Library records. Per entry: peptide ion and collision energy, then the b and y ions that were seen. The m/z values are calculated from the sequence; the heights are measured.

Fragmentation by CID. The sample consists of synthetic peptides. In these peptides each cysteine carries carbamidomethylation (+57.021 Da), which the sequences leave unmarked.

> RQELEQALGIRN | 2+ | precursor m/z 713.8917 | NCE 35
285.17:3 <b2+>
386.23:3 <y7++>
414.21:8 <b3+>
428.22:1 <b7++>
459.27:2 <y4+>
484.76:2 <b8++>
513.27:2 <b9++>
527.29:3 <b4+>
569.81:2 <b10++>
571.81:1 <y10++>
572.35:5 <y5+>
635.84:3 <y11++>
643.39:7 <y6+>
647.86:25 <b11++>
656.34:100 <b5+>
771.45:13 <y7+>
784.39:6 <b6+>
855.43:7 <b7+>
900.49:4 <y8+>
968.52:11 <b8+>
1013.57:9 <y9+>
1025.54:8 <b9+>
1138.62:7 <b10+>
1142.62:3 <y10+>
1270.68:4 <y11+>

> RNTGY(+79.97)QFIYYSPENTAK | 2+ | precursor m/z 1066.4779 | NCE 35
319.20:3 <y3+>
372.20:1 <b3+>
429.22:2 <b4+>
433.24:15 <y4+>
530.73:3 <b8++>
562.28:3 <y5+>
612.27:1 <b9++>
659.34:79 <y6+>
672.25:8 <b5+>
693.80:3 <b10++>
730.86:5 <y12++>
737.31:2 <b11++>
746.37:84 <y7+>
785.84:2 <b12++>
800.31:13 <b6+>
850.36:2 <b13++>
852.37:1 <y13++>
880.88:1 <y14++>
909.43:58 <y8+>
931.41:2 <y15++>
947.38:24 <b7+>
957.91:6 <b15++>
988.43:2 <y16++>
993.43:4 <b16++>
1060.46:7 <b8+>
1072.49:21 <y9+>
1185.58:16 <y10+>
1223.52:63 <b9+>
1332.65:12 <y11+>
1386.59:100 <b10+>
1460.71:4 <y12+>
1473.62:22 <b11+>
1570.67:2 <b12+>
1699.72:15 <b13+>
1703.74:1 <y13+>
1760.76:7 <y14+>
1813.76:7 <b14+>
1861.80:12 <y15+>
1975.85:2 <y16+>
1985.84:3 <b16+>

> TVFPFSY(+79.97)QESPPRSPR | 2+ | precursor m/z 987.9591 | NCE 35
359.20:3 <y3+>
592.31:1 <b5+>
612.36:4 <y5+>
679.34:1 <b6+>
692.31:10 <y11++>
709.41:51 <y6+>
765.84:12 <y12++>
796.44:21 <y7+>
814.37:100 <y13++>
887.90:75 <y14++>
900.90:2 <b15++>
922.37:3 <b7+>
925.48:6 <y8+>
937.44:2 <y15++>
1050.43:2 <b8+>
1053.54:6 <y9+>
1179.48:4 <b9+>
1266.51:7 <b10+>
1296.57:6 <y10+>
1363.56:1 <b11+>
1383.61:5 <y11+>
1530.67:3 <y12+>
1616.71:3 <b13+>
1627.73:8 <y13+>
1703.75:2 <b14+>
1800.80:1 <b15+>

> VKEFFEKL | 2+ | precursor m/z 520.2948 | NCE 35
228.17:6 <b2+>
260.20:3 <y2+>
357.21:4 <b3+>
389.24:2 <y3+>
454.75:100 <b7++>
470.76:14 <y7++>
504.28:3 <b4+>
536.31:3 <y4+>
651.35:2 <b5+>
683.38:9 <y5+>
780.39:9 <b6+>
812.42:28 <y6+>
908.49:7 <b7+>
940.51:1 <y7+>

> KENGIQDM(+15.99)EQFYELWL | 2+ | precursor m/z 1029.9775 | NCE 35
318.18:3 <y2+>
372.19:4 <b3+>
429.21:3 <b4+>
431.27:4 <y3+>
542.29:12 <b5+>
560.31:6 <y4+>
595.26:1 <b10++>
668.80:6 <b11++>
670.35:10 <b6+>
723.37:16 <y5+>
750.33:12 <b12++>
785.38:39 <b7+>
814.85:21 <b13++>
870.44:22 <y6+>
871.39:55 <b14++>
932.41:12 <b8+>
964.43:100 <b15++>
998.50:12 <y7+>
1061.46:4 <b9+>
1189.52:7 <b10+>
1274.58:3 <y9+>
1336.58:13 <b11+>
1389.60:3 <y10+>
1499.65:12 <b12+>
1517.66:3 <y11+>
1628.69:12 <b13+>
1741.77:21 <b14+>

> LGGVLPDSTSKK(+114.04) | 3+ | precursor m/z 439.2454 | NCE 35
171.11:17 <b2+>
228.13:7 <b3+>
261.16:9 <y1+>
289.17:7 <y4++>
327.20:58 <b4+>
332.68:18 <y5++>
389.25:11 <y2+>
390.20:2 <y6++>
476.28:32 <y3+>
495.27:100 <y8++>
528.29:1 <b11++>
537.34:2 <b6+>
544.80:13 <y9++>
573.31:47 <y10++>
577.33:17 <y4+>
601.82:100 <y11++>
652.37:12 <b7+>
664.36:22 <y5+>
739.40:3 <b8+>
779.39:9 <y6+>
840.45:2 <b9+>
876.44:12 <y7+>

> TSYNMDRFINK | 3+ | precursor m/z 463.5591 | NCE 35
189.09:6 <b2+>
339.21:1 <y5++>
396.72:2 <y6++>
519.26:9 <y8++>
600.80:100 <y9++>
644.31:23 <y10++>

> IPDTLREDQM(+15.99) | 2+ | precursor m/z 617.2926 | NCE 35
211.14:1 <b2+>
294.11:4 <y2+>
326.17:3 <b3+>
409.14:2 <y3+>
427.22:2 <b4+>
470.74:22 <b8++>
512.22:3 <y8++>
534.77:4 <b9++>
540.30:1 <b5+>
560.75:100 <y9++>
694.28:7 <y5+>
696.40:3 <b6+>
807.37:5 <y6+>
825.45:3 <b7+>
908.41:7 <y7+>
940.47:13 <b8+>
1023.44:11 <y8+>
1068.53:8 <b9+>
1120.49:6 <y9+>

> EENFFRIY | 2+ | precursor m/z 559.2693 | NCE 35
182.08:28 <y1+>
259.09:6 <b2+>
295.17:32 <y2+>
373.14:3 <b3+>
412.19:3 <b6++>
430.23:6 <y6++>
451.27:62 <y3+>
468.73:27 <b7++>
494.75:2 <y7++>
520.20:9 <b4+>
598.33:100 <y4+>
667.27:3 <b5+>
745.40:14 <y5+>
823.37:13 <b6+>
859.45:16 <y6+>
936.46:17 <b7+>
988.49:7 <y7+>

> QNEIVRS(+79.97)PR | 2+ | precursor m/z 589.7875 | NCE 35
175.12:6 <y1+>
243.11:3 <b2+>
272.17:100 <y2+>
347.67:1 <y5++>
372.15:12 <b3+>
404.22:10 <y6++>
439.17:6 <y3+>
468.74:7 <y7++>
485.24:3 <b4+>
502.73:3 <b8++>
525.76:17 <y8++>
584.30:10 <b5+>
595.27:5 <y4+>
694.34:9 <y5+>
740.40:3 <b6+>
807.42:1 <y6+>
907.40:11 <b7+>
936.47:2 <y7+>

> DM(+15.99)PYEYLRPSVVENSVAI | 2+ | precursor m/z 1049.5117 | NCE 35
503.28:2 <y5+>
523.19:2 <b4+>
632.33:4 <y6+>
652.23:4 <b5+>
731.39:4 <y7+>
798.37:2 <b13++>
815.29:4 <b6+>
855.40:6 <b14++>
869.95:2 <y15++>
898.91:18 <b15++>
917.49:4 <y9+>
918.48:39 <y16++>
928.38:13 <b7+>
948.45:63 <b16++>
983.96:100 <b17++>
992.00:8 <y17++>
1014.55:53 <y10+>
1084.48:72 <b8+>
1170.65:23 <y11+>
1268.56:3 <b10+>
1283.73:6 <y12+>
1367.63:18 <b11+>
1446.80:8 <y13+>
1466.70:14 <b12+>
1575.84:2 <y14+>
1595.74:7 <b13+>
1709.78:2 <b14+>
1796.82:1 <b15+>
1835.95:3 <y16+>

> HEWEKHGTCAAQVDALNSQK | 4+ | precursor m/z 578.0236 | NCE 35
275.17:2 <y2+>
295.17:2 <y5++>
330.69:3 <y6++>
362.20:6 <y3+>
388.20:8 <y7++>
389.17:2 <b9+++>
412.85:1 <b10+++>
436.52:8 <b11+++>
437.74:8 <y8++>
453.19:1 <b3+>
476.25:29 <y4+>
479.21:75 <b12+++>
501.76:8 <y9++>
503.23:14 <b8++>
512.23:83 <b13+++>
533.92:4 <y15+++>
537.28:3 <y10++>
550.58:100 <b14+++>
572.80:4 <y11++>
589.33:21 <y5+>
611.95:19 <b16+++>
618.76:4 <b10++>
619.64:2 <y17+++>
649.96:12 <b17+++>
652.82:1 <y12++>
654.28:19 <b11++>
660.37:18 <y6+>
678.97:5 <b18+++>
703.34:3 <y13++>
710.33:3 <b5+>
718.31:60 <b12++>
721.66:4 <b19+++>
731.85:1 <y14++>
767.85:21 <b13++>
775.39:33 <y7+>
825.36:13 <b14++>
860.88:20 <b15++>
874.46:13 <y8+>
917.42:1 <b16++>
1002.52:2 <y9+>